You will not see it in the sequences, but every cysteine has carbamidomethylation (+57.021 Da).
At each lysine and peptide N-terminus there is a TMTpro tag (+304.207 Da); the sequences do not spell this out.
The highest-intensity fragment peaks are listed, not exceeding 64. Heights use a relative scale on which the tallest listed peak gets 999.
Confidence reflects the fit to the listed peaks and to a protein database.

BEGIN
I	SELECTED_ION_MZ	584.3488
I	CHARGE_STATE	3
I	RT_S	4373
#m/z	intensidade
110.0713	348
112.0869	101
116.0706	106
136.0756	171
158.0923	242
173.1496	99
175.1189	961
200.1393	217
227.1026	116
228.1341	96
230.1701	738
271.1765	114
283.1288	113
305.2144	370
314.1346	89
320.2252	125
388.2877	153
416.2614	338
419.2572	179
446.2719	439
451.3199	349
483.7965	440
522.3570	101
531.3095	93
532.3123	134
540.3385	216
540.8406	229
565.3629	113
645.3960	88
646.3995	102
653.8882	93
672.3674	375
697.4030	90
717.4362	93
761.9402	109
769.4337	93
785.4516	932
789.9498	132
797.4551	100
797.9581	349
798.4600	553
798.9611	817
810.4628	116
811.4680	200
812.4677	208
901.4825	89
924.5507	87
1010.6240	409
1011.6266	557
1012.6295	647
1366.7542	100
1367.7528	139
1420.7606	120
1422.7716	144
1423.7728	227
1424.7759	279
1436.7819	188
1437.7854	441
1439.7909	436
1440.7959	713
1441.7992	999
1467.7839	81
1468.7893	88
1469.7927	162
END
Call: NKDLPESALR
Confidence: 99%
Mods: only the fixed ones
Chemical formula: C64[13C]14H133N17[15N]4O23
Matched intensity: 27%
Cleavages seen: 5 of 9
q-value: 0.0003
Taxon: Homo sapiens
Observed mass: 1750.025 Da
Peak identities:
112.09 → Imm-R-NH3
158.09 → y1-NH3
175.12 → y1
271.18 → y2-NH3
305.21 → intact tag
314.13 → PES internal
419.26 → b1
446.27 → y4
483.80 → b3++
540.34 → b4++
540.84 → b4++ M+1
672.37 → y6
785.45 → y7

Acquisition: The sample derives from Homo sapiens. Cleavage enzyme: trypsin. The instrument in this experiment was Orbitrap Exploris 480; ions were fragmented by HCD.